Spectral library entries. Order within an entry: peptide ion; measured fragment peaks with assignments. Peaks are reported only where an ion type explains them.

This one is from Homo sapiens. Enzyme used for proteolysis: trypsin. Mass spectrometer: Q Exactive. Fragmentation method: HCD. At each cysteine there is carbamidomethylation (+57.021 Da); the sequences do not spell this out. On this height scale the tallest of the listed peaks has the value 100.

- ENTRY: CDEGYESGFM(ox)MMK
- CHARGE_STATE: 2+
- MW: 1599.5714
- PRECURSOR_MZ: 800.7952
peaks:
130.0860 : 8 = y1-NH3
133.0435 : 52 = a1
136.0760 : 19 = Imm-Y
147.1133 : 17 = y1
245.0769 : 9 = internal-DE
248.0704 : 17 = a2
258.0547 : 7 = b2-H2O
276.0653 : 100 = b2
278.1534 : 19 = y2
293.1140 : 6 = internal-YE
302.0983 : 9 = internal-DEG
377.1139 : 6 = a3
387.0962 : 10 = b3-H2O
405.1084 : 54 = b3
409.1945 : 22 = y3
444.1194 : 9 = b4-H2O
462.1297 : 27 = b4
492.2313 : 11 = y4-CH4SO
556.2316 : 16 = y4
696.3206 : 14 = y6-CH4SO
703.2971 : 7 = y5
760.3181 : 32 = y6
783.3541 : 38 = y7-CH4SO
847.3519 : 58 = y7
912.3961 : 36 = y8-CH4SO
958.3852 : 12 = y8-H2O
976.3953 : 52 = y8
1075.4623 : 19 = y9-CH4SO
1132.4813 : 42 = y10-CH4SO
1139.4631 : 21 = y9
1196.4856 : 48 = y10
1261.5255 : 19 = y11-CH4SO
1307.5148 : 6 = y11-H2O
1376.5513 : 6 = y12-CH4SO
END
Confidence in the match: fairly confident

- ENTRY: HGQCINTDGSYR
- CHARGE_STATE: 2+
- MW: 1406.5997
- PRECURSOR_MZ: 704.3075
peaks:
158.0923 : 3 = y1-NH3
167.0922 : 10 = a2
175.1187 : 13 = y1
186.0870 : 3 = internal-GQ
195.0881 : 78 = b2
305.1362 : 27 = b3-H2O
306.1179 : 5 = b3-NH3
321.1567 : 4 = y2-NH3
323.1479 : 14 = b3
346.1168 : 4 = internal-GQC
455.1818 : 4 = b8-NH3 2+
482.2365 : 84 = y4
483.1754 : 9 = b4
568.2662 : 8 = a5
596.2617 : 13 = b5
597.2648 : 13 = y5
598.2604 : 5 = y10-H2O 2+
695.3021 : 27 = prec-H2O 2+
698.3125 : 9 = y6
710.3063 : 7 = b6
795.3309 : 4 = y7-NH3
812.3554 : 40 = y7
925.4397 : 22 = y8
926.3846 : 17 = b8
1085.4696 : 48 = y9
1196.5010 : 11 = y10-NH3
1213.5300 : 39 = y10
1253.5319 : 8 = y11-NH3
1270.5497 : 100 = y11
END
Confidence in the match: confident

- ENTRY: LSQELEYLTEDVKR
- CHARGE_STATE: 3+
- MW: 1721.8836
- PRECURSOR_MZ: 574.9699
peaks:
136.0758 : 32 = Imm-Y
173.1287 : 31 = a2
175.1189 : 30 = y1
183.1124 : 7 = b2-H2O
201.1236 : 26 = b2
215.1395 : 18 = internal-LT
216.0986 : 25 = internal-SQ
230.1135 : 4 = internal-QE-CO
240.0973 : 7 = internal-QE-H2O
243.1340 : 21 = internal-EL
258.1080 : 14 = internal-QE
265.1185 : 9 = internal-EY-CO
293.1144 : 8 = internal-EY
303.2134 : 9 = y2
323.6808 : 4 = y5 2+
345.1411 : 22 = internal-SQE
354.1682 : 14 = internal-ELE-H2O
371.1927 : 4 = internal-QEL
372.1785 : 4 = internal-ELE
374.2055 : 15 = y6 2+
402.2821 : 18 = y3
406.1966 : 9 = internal-LEY
430.7480 : 7 = y7 2+
458.2256 : 8 = b4
512.2784 : 25 = y8 2+
517.3095 : 25 = y4
567.7941 : 21 = y9-H2O 2+
576.7952 : 14 = y9 2+
633.3460 : 15 = y10 2+
646.3570 : 31 = y5
688.8593 : 9 = y11-H2O 2+
697.8663 : 12 = y11 2+
698.3659 : 12 = y11 2+ M+1
747.3990 : 100 = y6
752.8857 : 17 = y12-H2O 2+
753.3873 : 23 = y12-NH3 2+
805.4059 : 22 = y13 2+
845.4141 : 4 = b7-H2O
860.4840 : 50 = y7
1023.5494 : 53 = y8
1152.5879 : 33 = y9
1189.5515 : 4 = b10-NH3
1265.6658 : 20 = y10
1394.7129 : 11 = y11
END
Confidence in the match: confident